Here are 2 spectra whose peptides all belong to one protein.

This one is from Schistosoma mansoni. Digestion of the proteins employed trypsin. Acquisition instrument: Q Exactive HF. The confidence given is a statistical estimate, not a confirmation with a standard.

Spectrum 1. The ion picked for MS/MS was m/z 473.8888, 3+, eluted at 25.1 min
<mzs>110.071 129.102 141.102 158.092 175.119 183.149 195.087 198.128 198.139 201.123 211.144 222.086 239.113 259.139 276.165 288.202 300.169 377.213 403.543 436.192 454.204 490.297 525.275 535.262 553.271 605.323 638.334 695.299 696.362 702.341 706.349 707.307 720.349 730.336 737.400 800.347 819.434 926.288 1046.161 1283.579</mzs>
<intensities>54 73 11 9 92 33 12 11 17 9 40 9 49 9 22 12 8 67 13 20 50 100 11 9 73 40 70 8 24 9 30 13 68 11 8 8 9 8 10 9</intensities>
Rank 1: THSQVM[Oxidation]DDLTTR (0.99)
Fragment annotation: imm H = 110.071, y1-NH3 = 158.092, y1 = 175.119, b2 = 239.113, y2-NH3 = 259.139, y2 = 276.165, y3 = 377.213, b4-H2O = 436.192, b4 = 454.204, y4 = 490.297, a5 = 525.275, b5-H2O = 535.262, b5 = 553.271, y5 = 605.323, y6-H2O = 702.341, y6 = 720.349

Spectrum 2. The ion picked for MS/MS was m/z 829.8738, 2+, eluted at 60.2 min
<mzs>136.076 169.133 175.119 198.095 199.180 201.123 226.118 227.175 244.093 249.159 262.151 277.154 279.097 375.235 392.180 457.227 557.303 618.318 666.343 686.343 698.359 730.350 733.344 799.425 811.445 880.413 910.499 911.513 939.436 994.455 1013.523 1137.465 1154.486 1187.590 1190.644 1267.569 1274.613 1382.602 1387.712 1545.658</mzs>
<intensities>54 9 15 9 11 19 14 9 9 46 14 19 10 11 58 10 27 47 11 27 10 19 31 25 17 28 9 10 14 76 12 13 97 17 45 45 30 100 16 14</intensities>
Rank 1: IYDLC[Carbamidomethyl]NFDNEISR (0.99)
Fragment annotation: imm Y = 136.076, y1 = 175.119, int(IS) = 201.123, int(NE) = 244.093, a2 = 249.159, y2 = 262.151, b2 = 277.154, int(YD) = 279.097, y3 = 375.235, b3 = 392.180, y5 = 618.318, y6 = 733.344, y7 = 880.413, y8 = 994.455, b9-H2O = 1137.465, y9 = 1154.486, y10 = 1267.569, y11 = 1382.602, y12 = 1545.658

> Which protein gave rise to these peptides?
Sec24-related C, d (G4VKC5).

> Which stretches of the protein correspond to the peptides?
THSQVMDDLTTR (739-750), IYDLCNFDNEISR (904-916).

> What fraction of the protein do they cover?
25 of 980 residues (3%).